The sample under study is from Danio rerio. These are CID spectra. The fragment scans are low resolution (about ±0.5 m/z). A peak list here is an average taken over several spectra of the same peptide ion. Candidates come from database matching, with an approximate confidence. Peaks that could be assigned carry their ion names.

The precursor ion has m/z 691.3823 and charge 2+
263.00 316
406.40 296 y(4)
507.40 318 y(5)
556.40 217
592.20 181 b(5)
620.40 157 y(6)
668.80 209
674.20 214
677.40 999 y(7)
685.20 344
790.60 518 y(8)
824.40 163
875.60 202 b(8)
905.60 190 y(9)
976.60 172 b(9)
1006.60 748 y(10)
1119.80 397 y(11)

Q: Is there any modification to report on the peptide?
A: The answer is no.

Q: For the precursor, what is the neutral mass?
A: Neutral mass = 2 × (m/z − 1.00728) = 1380.750 Da.

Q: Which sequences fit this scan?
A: VYLTDLGLTSATK
Assignment confidence: confident, 99%
Alternative assignments: n/a

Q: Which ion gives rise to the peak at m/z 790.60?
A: m/z 790.60, ion y(8), the last 8 residues (LGLTSATK), charge 1+.

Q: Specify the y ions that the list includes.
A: y4, y5, y6, y7, y8, y9, y10 and y11.

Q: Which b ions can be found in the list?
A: b5, b8 and b9.

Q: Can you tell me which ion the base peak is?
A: m/z 677.40 is identified as y(7), representing the last 7 residues (GLTSATK), charge 1+.